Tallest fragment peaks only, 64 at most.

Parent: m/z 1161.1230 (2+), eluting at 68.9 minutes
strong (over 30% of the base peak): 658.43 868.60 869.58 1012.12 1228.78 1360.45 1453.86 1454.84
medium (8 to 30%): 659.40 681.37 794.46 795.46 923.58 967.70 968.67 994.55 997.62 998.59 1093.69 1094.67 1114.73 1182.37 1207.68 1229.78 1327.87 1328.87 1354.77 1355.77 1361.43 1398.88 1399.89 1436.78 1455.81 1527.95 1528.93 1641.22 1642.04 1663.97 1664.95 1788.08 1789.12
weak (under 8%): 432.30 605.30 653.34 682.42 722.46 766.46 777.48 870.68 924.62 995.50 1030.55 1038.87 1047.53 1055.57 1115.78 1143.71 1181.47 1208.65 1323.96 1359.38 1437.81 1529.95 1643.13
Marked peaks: y4 = 432.30; y6 +PE = 658.43; y8 +PL = 868.60; y9 +V = 967.70; y10 +F = 1114.73; y11 +N = 1228.78; y12 +V = 1327.87; y13 +A = 1398.88; y14 +E = 1527.95; y15 +I = 1641.22; y16 +F = 1788.08; b7 = 681.37; b8 +I = 794.46; b9 +E = 923.58; b10 +A = 994.55; b11 +V = 1093.69; b12 +N = 1207.68; b13 +F = 1354.77; b14 +V = 1453.86; b16 +PL = 1663.97; b8-NH3 = 777.48; b14-NH3 = 1436.78; a7 = 653.34; a8 = 766.46; y6 M+1 = 659.40; b7 M+1 = 682.42; b8 M+1 = 795.46; y8 M+1 = 869.58; b9 M+1 = 924.62; y9 M+1 = 968.67; b10 M+1 = 995.50; b11 M+1 = 1094.67; y10 M+1 = 1115.78; b12 M+1 = 1208.65; y11 M+1 = 1229.78; y12 M+1 = 1328.87; b13 M+1 = 1355.77; y13 M+1 = 1399.89; b14-NH3 M+1 = 1437.81; b14 M+1 = 1454.84; y14 M+1 = 1528.93; y15 M+1 = 1642.04; b16 M+1 = 1664.95; y16 M+1 = 1789.12
What it could be:
- GGNAPHFIEAVNFVPLPESVVK (secure, 99%)
Modified residues: none
Precursor mass error: +4.3 ppm
Share of listed intensity explained: 80%
Bonds covered: 11 of 21
Protein match: Phosphate-binding protein PstS (BAE27_10160, A0A1E7YL86)
Precursor neutral mass: 2320.231 Da

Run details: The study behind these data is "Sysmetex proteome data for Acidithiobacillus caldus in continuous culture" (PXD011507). Taxon: Acidithiobacillus caldus. Acetone-precipitated proteins dissolved in urea/thiourea, reduced with DTT, alkylated with iodoacetamide, digested with LysC then trypsin, desalted on STAGE tips; nano-LC with a 180 min gradient, Orbitrap MS/MS, positive mode, data-dependent acquisition. Recorded for this sample: strain: DSM 8584; genome: GCF_000175575.2; setting: axenic continuous culture, 38 °C; medium: Mackintosh basal salt medium with 5 mM potassium tetrathionate, pH 2.0. Enzymatic digestion was performed using trypsin. Fragmentation: CID; instrument: LTQ Orbitrap Elite. MS2 resolution: low (0.5 m/z tolerance).